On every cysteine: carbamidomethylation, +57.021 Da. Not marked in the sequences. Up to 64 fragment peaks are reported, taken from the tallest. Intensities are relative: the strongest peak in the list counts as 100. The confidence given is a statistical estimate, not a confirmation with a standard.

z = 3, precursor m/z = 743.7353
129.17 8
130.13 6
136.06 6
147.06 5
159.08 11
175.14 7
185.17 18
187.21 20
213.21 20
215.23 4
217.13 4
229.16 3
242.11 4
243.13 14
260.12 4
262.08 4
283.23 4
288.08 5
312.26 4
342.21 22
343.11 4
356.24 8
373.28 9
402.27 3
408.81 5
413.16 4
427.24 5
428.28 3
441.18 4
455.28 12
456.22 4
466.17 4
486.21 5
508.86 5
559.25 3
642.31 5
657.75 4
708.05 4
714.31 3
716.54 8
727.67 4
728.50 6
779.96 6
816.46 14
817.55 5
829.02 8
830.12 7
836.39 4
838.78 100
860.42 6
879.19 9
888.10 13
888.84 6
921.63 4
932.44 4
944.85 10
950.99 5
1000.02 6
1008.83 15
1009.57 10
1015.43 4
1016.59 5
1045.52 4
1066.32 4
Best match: VLELVPFQLSTADGVEEARR, 90%
Modifications: none | Molecular formula: C98H161N27O32 | Calculated mass: 2228.1801 Da | Mass error: +1.8 ppm | Bond coverage: 8 of 19 | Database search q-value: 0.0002 | Protein match: Lipase LipH (MSMEI_2983, I7G175) | Protein's organism: Mycolicibacterium smegmatis | Measured neutral mass: 2228.184 Da
Fragment annotation:
ion	m/z
y1	175.14
a2	185.17
b2	213.21
b3	342.21
y3	402.27
b4	455.28
b4 13C	456.22
y5-H2O	642.31
y13^2	716.54
y7	816.46
y7 13C	817.55
y15^2	838.78
y16-H2O^2	879.19
y16^2	888.10
y17^2	944.85
y18^2	1008.83

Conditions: Organism of origin: Mycolicibacterium smegmatis. Recorded for this sample: material: whole cells; medium: Middlebrook 7H9; time: mid-exponential phase (OD600 0.8); genotype: wild type. Proteins were digested with trypsin. The mass spectrometer used for acquisition was Orbitrap Fusion. Low-resolution MS/MS; allow 0.5 m/z on fragment masses.